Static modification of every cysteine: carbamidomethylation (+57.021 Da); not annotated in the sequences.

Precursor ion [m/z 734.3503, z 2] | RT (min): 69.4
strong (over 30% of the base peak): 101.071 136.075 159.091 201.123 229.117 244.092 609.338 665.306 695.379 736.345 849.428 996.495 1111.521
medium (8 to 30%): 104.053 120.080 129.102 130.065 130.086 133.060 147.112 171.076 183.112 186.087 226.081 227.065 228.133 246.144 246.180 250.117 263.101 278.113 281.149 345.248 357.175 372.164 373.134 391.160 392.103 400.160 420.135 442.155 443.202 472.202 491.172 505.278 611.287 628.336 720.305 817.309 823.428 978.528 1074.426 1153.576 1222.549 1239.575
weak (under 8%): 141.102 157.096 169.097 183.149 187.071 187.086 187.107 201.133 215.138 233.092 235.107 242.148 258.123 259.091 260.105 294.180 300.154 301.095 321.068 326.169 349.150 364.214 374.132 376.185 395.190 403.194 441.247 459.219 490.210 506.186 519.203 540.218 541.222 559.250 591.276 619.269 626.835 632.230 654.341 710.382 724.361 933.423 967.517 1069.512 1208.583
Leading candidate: DLQDFLACCVVK
Estimated probability: 99%
Close rivals: nothing close
Modifications: only the fixed ones | Formula: C63H102N16O20S2 | Precursor mass error: -2.5 ppm | Bond coverage: 10 of 11 | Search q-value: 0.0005 | Precursor neutral mass: 1466.686 Da | Stretches of unproven order: D1-L2
Ions assigned: a2 201.123, y6 736.345, y7 849.428, QD internal 244.092, y9 1111.521, y5 665.306, y8 996.495, imm Q 101.071, b2 229.117, imm F 120.080, y10-H2O++ 611.287, y1 147.112, b4 472.202, y2 246.180, y4 505.278, y10-NH3 1222.549, y1-NH3 130.086, b3 357.175, QDF internal 391.160, y10 1239.575, CCV internal 420.135, y3 345.248, DF internal 263.101, ACCV internal 491.172, y1-H2O 129.102, ACC internal 392.103, CC internal 321.068, b5 619.269, DFL internal 376.185, a5 591.276, DF-CO internal 235.107, CV internal 260.105, CCVV internal 519.203, LQ internal 242.148

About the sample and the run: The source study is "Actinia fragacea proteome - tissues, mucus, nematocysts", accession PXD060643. The sample material stems from Actinia fragacea. Sample conditions: extract: SDT buffer protein extract, trypsin digest. Peptides were produced with trypsin as the protease. Instrument: Q Exactive HF.